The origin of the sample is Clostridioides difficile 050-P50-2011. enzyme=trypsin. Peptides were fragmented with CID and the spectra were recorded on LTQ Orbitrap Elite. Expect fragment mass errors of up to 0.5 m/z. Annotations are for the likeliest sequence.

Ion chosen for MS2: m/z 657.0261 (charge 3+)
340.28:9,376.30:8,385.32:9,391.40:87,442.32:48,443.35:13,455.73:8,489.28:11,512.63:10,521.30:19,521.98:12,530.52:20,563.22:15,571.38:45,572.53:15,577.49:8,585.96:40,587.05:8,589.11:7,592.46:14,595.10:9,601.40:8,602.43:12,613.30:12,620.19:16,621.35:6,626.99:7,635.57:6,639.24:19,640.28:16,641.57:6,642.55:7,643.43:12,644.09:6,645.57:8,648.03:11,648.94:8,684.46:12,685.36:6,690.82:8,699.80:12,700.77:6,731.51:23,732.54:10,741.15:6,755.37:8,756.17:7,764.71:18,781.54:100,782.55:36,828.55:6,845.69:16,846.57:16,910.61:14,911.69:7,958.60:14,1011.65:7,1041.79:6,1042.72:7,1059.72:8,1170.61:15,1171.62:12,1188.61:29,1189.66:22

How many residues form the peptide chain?
Number of residues: 17.

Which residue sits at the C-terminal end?
Arginine, i.e. R.

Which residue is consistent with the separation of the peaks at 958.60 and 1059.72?
Here the gap is 101.12, a match for threonine (T) with its residue mass of 101.05.

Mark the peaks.
385.32 (y3), 442.32 (y4), 571.38 (y5), 684.46 (y6), 781.54 (y7), 391.40 (y7²⁺), 910.61 (y8), 455.73 (y8²⁺), 1011.65 (y9), 563.22 (y10²⁺), 620.19 (y11²⁺), 741.15 (y13²⁺), 376.30 (b3), 489.28 (b4), 602.43 (b5), 731.51 (b6), 958.60 (b8), 1059.72 (b9), 530.52 (b9²⁺), 1188.61 (b10), 595.10 (b10²⁺), 643.43 (b11²⁺), 764.71 (b13²⁺), 828.55 (b7-NH3), 585.96 (b10-H2O²⁺), 443.35 (y4 13C), 572.53 (y5 13C), 685.36 (y6 13C), 732.54 (b6 13C), 782.55 (y7 13C), 911.69 (y8 13C), 1189.66 (b10 13C)

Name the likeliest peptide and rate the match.
IFDILENLTEPIEGPIR
Probability: 0.99

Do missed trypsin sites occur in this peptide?
No, none.

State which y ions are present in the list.
y3, y4, y5, y6, y7, y8, y9, y10, y11 and y13.

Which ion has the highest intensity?
The ion observed at m/z 781.54 is y7. It represents the last 7 residues (PIEGPIR), charge 1+.